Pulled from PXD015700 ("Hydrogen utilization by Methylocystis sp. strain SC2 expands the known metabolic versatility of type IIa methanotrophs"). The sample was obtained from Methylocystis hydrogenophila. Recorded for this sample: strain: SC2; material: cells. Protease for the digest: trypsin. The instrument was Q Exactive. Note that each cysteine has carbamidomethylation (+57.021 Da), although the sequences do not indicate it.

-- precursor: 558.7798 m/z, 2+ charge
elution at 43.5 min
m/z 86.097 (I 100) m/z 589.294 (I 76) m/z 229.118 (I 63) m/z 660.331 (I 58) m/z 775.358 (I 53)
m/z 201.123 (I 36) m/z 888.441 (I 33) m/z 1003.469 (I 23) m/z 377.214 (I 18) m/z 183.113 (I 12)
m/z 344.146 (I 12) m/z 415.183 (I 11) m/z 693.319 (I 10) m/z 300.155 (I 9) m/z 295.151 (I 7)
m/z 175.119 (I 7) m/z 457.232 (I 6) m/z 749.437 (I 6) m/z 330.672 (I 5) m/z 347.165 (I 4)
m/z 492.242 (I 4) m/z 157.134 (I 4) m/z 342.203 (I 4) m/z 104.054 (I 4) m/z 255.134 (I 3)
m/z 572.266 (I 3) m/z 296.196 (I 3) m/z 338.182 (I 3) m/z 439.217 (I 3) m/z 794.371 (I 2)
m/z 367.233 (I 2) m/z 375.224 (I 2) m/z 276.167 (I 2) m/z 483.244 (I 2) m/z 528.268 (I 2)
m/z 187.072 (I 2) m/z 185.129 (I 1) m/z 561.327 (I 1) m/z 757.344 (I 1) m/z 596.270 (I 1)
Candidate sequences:
1. LDLDAPDTTR (99%)
Chemical formula: C46H77N13O19
Calculated mass: 1115.5459 Da
Precursor mass error: -0.7 ppm
Matched intensity: 90%
Bond coverage: 9 of 9
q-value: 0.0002
Measured neutral mass: 1115.545 Da
Peak identities: 175.119 y1; 276.167 y2; 377.214 y3; 492.242 y4; 589.294 y5; 295.151 y5²⁺; 660.331 y6; 330.672 y6²⁺; 775.358 y7; 888.441 y8; 1003.469 y9; 229.118 b2; 342.203 b3; 457.232 b4; 528.268 b5; 572.266 y5-NH3; 757.344 y7-H2O; 439.217 b4-H2O; 201.123 a2; 187.072 internal DA; 300.155 internal LDA; 344.146 internal DLD; 415.183 internal DLDA; 86.097 L/I immonium
Looks chimeric with: RHLATLGMTPEEYR (3+), giving 338.182 y2; 596.270 y4; 693.319 y5; 749.437 b7; 794.371 y6